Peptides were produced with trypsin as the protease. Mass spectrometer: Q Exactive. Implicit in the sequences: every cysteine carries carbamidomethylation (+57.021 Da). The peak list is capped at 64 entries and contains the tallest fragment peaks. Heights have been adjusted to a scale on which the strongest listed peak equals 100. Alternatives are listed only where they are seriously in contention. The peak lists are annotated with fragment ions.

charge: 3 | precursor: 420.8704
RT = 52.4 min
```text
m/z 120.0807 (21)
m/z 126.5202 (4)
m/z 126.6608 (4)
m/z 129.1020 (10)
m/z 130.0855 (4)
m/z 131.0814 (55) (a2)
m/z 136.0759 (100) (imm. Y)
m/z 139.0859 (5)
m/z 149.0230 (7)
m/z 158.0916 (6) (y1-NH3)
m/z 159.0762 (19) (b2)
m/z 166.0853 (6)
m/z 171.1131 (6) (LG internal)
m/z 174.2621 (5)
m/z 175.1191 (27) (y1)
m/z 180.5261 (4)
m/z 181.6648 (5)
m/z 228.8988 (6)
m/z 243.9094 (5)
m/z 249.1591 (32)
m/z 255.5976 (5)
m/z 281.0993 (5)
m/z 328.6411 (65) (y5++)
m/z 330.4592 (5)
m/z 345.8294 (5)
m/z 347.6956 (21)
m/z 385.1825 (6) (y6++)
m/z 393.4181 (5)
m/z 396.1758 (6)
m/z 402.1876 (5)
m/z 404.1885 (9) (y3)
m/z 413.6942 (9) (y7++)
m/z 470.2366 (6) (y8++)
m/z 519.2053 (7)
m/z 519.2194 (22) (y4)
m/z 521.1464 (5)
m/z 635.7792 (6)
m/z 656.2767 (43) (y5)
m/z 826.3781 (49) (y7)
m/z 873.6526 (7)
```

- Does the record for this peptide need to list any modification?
  No, there is none to report.

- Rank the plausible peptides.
  SAYLGLHDNDR, probability 0.99

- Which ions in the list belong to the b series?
  b2.